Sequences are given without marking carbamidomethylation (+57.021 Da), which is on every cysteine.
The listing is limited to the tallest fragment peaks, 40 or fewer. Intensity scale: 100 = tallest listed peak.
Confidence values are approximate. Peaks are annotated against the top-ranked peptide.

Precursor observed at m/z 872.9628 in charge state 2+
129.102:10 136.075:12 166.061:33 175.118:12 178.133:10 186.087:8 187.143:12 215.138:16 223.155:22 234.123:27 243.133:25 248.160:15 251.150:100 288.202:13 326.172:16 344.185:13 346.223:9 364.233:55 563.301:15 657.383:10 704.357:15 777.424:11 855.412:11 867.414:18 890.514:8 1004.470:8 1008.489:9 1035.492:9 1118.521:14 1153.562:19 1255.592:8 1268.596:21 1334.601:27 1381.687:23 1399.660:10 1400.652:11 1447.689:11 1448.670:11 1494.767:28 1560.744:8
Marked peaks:
y1-H2O 129.102
Y immonium 136.075
int GQ 186.087
a2 223.155
y2 248.160
b2 251.150
b3-H2O 346.223
b3 364.233
y5 563.301
b7 777.424
y7 855.412
b8 890.514
y10 1153.562
y11 1268.596
y12 1381.687
y13 1494.767
Possible peptides:
- IHLLDGQLYETDVTK (secure, 99%)
Theoretical neutral mass: 1743.9043 Da | Taxon: Mytilus edulis | Residues whose order the peaks leave open: I1-H2, G6-Q7, Y9-E10, T11-V13, T14-K15
Probably co-isolated: IETIEQTGGQLISENHYASEEIR (3+), giving y1 175.118, b2 243.133, y2 288.202, y6 704.357, y7 867.414, y8 1004.470, y9 1118.521, y11 1334.601

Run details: This one is from Mytilus edulis. Sample details: material: digestive gland mitochondria; extract: phosphoprotein enrichment; treatment: normoxic control. The digestion used trypsin. Data were collected on Q Exactive.